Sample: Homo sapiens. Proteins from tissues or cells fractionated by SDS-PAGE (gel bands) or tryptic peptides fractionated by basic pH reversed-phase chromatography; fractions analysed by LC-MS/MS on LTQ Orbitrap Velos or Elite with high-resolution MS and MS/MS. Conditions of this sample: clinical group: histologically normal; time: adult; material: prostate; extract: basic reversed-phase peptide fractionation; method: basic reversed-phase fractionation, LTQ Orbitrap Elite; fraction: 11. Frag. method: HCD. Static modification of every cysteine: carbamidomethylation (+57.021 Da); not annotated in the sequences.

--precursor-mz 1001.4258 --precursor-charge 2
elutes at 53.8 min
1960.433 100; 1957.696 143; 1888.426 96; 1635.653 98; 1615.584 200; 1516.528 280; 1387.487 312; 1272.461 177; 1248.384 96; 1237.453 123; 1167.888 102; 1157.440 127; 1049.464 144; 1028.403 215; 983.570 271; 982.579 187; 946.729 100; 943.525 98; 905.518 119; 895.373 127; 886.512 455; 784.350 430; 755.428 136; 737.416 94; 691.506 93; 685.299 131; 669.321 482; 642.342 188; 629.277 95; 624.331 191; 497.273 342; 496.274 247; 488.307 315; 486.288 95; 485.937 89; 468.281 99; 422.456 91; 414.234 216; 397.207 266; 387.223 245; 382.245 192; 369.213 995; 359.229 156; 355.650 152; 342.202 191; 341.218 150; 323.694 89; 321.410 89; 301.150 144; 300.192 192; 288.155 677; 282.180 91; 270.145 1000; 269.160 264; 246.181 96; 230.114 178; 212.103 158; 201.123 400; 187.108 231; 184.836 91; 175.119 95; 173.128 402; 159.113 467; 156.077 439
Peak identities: 156.08 -> y1 +H, 269.16 -> y2 +L, 382.25 -> y3 +L, 497.27 -> y4 +D, 669.32 -> y6 +GD, 784.35 -> y7 +D, 1028.40 -> y9 +DE, 1157.44 -> y10 +E, 1272.46 -> y11 +D, 1387.49 -> y12 +D, 1516.53 -> y13 +E, 187.11 -> b2 +SV, 288.16 -> b3 +T, 387.22 -> b4 +V, 486.29 -> b5 +V, 895.37 -> y8-H2O, 270.15 -> b3-H2O, 369.21 -> b4-H2O, 468.28 -> b5-H2O, 159.11 -> a2, 359.23 -> a4, 173.13 -> VT-CO internal, 201.12 -> VT internal, 282.18 -> VTV-H2O internal, 300.19 -> VTV internal, 342.20 -> DLL internal
Rank 1: SVTVVEDDEDEDGDDLLH
Estimated confidence: secure
Chemical formula: C81H124N20O39; Calculated monoisotopic mass: 2000.8335 Da; Precursor mass error: +1.8 ppm; Organism: Homo sapiens; Precursor neutral mass: 2000.837 Da; Residues whose order the peaks leave open: S1-V2, D10-E11, G13-D14